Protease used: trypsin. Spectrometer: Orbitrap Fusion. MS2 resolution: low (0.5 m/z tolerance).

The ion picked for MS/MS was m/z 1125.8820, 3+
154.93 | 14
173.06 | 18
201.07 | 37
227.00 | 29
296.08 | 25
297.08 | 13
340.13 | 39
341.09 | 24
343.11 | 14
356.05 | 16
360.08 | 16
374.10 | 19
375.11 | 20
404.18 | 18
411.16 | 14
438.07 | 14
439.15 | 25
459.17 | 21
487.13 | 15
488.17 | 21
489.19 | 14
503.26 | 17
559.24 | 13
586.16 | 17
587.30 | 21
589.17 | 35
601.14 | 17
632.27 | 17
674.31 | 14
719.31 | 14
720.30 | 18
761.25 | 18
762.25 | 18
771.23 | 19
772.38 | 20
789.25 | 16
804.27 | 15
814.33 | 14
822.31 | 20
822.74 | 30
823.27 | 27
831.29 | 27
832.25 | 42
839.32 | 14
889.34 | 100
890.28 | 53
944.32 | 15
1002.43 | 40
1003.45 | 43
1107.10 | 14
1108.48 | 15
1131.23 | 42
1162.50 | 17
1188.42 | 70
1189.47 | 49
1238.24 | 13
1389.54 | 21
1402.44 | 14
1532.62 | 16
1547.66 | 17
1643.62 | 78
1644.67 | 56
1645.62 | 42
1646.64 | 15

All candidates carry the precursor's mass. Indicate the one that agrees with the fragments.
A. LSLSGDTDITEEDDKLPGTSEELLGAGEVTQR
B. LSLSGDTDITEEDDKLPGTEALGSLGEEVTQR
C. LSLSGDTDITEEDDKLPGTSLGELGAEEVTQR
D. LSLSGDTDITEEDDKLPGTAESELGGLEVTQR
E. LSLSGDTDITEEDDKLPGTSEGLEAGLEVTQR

Candidate C.

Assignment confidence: high, 99%
Ions assigned:
y8: 889.34
y16: 1643.62
y11: 1188.42
y16 iso1: 1644.67
y8 iso1: 890.28
y11 iso1: 1189.47
b10: 1003.45
y10: 1131.23
y7: 832.25
y9: 1002.43
b2: 201.07
y16(2+): 822.74
b3-H2O: 296.08
b8-H2O: 771.23
a2: 173.06
y3: 404.18
y6: 761.25
y4: 503.26
y5: 632.27
b8: 789.25
b18(2+): 944.32
y26(2+): 1402.44
y7-H2O: 814.33
b7: 674.31